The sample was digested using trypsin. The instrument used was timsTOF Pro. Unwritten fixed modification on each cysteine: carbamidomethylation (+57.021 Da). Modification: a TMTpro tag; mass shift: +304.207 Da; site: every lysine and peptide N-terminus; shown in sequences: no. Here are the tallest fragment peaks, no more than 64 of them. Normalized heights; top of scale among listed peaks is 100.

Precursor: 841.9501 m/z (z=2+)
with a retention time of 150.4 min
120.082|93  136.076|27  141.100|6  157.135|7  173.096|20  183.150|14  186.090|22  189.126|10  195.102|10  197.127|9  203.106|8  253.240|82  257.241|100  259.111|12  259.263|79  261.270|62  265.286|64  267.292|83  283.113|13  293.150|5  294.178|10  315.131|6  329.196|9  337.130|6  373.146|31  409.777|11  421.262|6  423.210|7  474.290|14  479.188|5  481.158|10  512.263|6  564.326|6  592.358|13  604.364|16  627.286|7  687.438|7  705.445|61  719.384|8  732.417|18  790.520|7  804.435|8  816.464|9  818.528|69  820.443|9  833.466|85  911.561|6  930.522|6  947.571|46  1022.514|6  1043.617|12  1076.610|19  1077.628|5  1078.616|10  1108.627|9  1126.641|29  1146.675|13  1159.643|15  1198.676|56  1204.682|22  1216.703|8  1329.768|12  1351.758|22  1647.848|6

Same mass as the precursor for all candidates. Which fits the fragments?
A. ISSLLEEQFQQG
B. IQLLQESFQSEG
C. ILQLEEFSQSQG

A, peptide ISSLLEEQFQQG. b and y ions matched in the spectrum: 7 for A, 0 for B and 0 for C.

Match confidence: 99%
Explained peaks: {"120.08": "imm F", "818.53": "b5", "705.45": "b4", "947.57": "b6", "1204.68": "b8", "1351.76": "b9", "1076.61": "b7", "592.36": "b3", "687.44": "b4-H2O", "315.13": "y3-NH3"}